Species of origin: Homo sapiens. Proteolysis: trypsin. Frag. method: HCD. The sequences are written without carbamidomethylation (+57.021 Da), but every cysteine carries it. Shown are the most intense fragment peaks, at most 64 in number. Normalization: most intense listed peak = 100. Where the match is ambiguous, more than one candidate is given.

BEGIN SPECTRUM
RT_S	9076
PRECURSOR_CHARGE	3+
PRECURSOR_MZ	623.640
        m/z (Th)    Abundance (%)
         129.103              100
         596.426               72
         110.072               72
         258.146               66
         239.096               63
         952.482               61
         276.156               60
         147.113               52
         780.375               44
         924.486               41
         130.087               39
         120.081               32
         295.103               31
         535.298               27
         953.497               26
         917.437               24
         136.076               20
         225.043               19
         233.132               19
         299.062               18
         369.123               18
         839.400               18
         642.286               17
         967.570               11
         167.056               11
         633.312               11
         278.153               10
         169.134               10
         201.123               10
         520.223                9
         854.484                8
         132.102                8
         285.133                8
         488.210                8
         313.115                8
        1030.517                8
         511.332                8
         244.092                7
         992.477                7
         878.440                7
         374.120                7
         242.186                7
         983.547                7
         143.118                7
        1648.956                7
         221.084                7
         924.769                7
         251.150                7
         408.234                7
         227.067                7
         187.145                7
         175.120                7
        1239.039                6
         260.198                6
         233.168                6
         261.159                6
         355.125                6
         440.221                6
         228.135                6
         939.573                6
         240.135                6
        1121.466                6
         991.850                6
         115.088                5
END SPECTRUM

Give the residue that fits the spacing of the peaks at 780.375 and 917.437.
The residue matching the gap of 137.062 is histidine (H), residue mass 137.059.

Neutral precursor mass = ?
Subtract 1.00728 from the m/z and multiply the result by 3: 1867.898 Da.

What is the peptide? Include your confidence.
ESDRHTLLHFLEDEK - fairly high, 90%

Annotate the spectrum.
y1 147.113 | y2 276.156 | y4 520.223 | y5 633.312 | y6 780.375 | y7 917.437 | y8 1030.517 | b4 488.210 | b7 839.400 | b8 952.482 | y1-18 129.103 | y1-17 130.087 | y2-18 258.146 | a8 924.486 | LH internal 251.150 | FL internal 261.159 | HF internal 285.133 | EDE internal 374.120 | imm. H 110.072 | imm. F 120.081

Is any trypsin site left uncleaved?
1 missed: after R4.

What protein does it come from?
Translocation protein SEC63 homolog (SEC63, Q9UGP8), residues 417 to 431.

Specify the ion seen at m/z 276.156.
That peak, m/z 276.156, is y2: the last 2 residues (EK), charge 1+.

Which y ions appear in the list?
y1, y2, y4, y5, y6, y7 and y8.